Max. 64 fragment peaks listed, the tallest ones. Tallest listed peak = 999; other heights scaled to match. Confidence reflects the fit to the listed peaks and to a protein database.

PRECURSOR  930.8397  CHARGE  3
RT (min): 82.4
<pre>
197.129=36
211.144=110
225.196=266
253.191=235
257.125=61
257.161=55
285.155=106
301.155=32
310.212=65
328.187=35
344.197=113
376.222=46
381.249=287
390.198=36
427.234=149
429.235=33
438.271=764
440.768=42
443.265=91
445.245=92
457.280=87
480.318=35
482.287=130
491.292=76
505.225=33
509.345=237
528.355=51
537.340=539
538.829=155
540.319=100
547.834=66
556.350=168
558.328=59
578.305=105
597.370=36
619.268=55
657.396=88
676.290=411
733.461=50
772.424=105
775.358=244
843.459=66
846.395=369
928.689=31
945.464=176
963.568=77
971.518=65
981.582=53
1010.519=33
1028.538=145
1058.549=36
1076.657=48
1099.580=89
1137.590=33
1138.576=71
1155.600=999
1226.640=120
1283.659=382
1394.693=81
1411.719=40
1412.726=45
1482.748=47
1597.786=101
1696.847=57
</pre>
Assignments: 390.198 is y3+, 505.225 is y4+, 619.268 is y5+, 676.290 is y6+, 775.358 is y7+, 846.395 is y8+, 945.464 is y9+, 1058.549 is y10+, 1155.600 is y11+, 578.305 is y11++, 1226.640 is y12+, 1283.659 is y13+, 1411.719 is y14+, 1482.748 is y15+, 1597.786 is y16+, 1696.847 is y17+, 253.191 is b2+, 381.249 is b3+, 438.271 is b4+, 537.340 is b5+, 733.461 is b7+, 981.582 is b9+, 1137.590 is y11-H2O+, 1138.576 is y11-NH3+, 1394.693 is y14-NH3+, 963.568 is b9-H2O+, 1076.657 is b10-H2O+, 225.196 is a2+, 509.345 is a5+, 197.129 is VP internal, 211.144 is PL internal, 257.125 is AQG internal, 285.155 is QGV internal, 310.212 is PLV internal, 328.187 is IVD internal, 344.197 is PVF internal, 429.235 is TIVD internal, 443.265 is VPVF internal, 445.245 is PVFT internal, 480.318 is PLVAV internal, 558.328 is PVFTI internal, 657.396 is PVFTIV internal, 1412.726 is y14+ isotope
Putative peptide: [Delta:H(2)C(2)]-ILQGVPVFTIVDAQGAPLVAVGNDNEK
Confidence: 90%
Explained intensity: 80%; Bond coverage: 21 of 26; Organism: Synechocystis sp.; Measured neutral mass: 2789.497 Da; Order not fixed by the main ion series: I1-L2, P6-V7, F8-T9, N25-K27

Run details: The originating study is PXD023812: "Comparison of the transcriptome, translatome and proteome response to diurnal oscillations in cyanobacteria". The biological material was derived from Synechocystis sp. PCC 6803 substr. GT-I. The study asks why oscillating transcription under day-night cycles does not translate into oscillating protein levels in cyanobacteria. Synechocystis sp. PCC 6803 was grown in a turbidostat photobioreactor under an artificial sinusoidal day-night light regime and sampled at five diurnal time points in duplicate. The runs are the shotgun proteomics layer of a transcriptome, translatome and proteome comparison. Experimental condition: strain: PCC 6803 substrain GT-I; material: cells; medium: BG-11; setting: turbidostat photobioreactor, artificial day-night light regime, 7% CO2. Digestion was done with trypsin. Instrument used: Q Exactive HF. Fragmentation used: HCD.